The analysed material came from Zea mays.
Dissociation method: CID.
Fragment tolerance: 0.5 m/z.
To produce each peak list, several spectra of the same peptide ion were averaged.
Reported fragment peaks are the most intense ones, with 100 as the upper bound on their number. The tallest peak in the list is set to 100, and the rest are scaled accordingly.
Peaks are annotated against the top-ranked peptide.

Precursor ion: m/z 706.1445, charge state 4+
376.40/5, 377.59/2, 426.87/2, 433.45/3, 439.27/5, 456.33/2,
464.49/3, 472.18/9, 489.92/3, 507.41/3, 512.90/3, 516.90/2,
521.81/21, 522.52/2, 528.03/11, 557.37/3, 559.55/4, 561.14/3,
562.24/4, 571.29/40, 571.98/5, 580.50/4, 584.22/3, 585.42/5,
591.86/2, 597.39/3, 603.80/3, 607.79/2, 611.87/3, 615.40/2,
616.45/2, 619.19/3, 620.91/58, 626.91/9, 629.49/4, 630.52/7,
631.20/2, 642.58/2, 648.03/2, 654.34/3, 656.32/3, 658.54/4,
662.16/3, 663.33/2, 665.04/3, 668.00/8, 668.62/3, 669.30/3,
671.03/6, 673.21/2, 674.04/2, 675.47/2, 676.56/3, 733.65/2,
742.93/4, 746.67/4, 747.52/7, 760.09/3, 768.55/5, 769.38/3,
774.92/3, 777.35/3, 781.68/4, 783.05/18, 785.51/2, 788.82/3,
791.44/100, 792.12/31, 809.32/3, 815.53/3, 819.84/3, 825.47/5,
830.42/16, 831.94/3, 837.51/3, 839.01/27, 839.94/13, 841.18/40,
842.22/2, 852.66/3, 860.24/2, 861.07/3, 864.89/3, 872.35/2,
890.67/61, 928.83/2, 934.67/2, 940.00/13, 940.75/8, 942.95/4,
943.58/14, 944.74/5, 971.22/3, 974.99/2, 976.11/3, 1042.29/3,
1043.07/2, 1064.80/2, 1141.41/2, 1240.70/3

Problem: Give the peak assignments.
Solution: 456.33 -> b2; 521.81 -> b8(2+); 528.03 -> y15(3+); 571.29 -> b9(2+); 585.42 -> b3; 597.39 -> y4; 620.91 -> b10(2+); 791.44 -> y15(2+); 830.42 -> b6; 841.18 -> y16(2+); 890.67 -> y17(2+); 940.00 -> y18(2+); 943.58 -> b7; 944.74 -> b7 M+1

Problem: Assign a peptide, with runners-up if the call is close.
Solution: [TMT6plex]-LLESTGIVVVPGSGFGQVPGTWHVR
Posterior probability: 0.99

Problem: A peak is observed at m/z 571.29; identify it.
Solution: mz=571.29; ion=b9(2+); description=the first 9 residues (LLESTGIVV), charge 2+

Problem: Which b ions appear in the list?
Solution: b2, b3, b6, b7, b8, b9 and b10.

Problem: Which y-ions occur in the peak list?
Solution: y4, y15, y16, y17 and y18.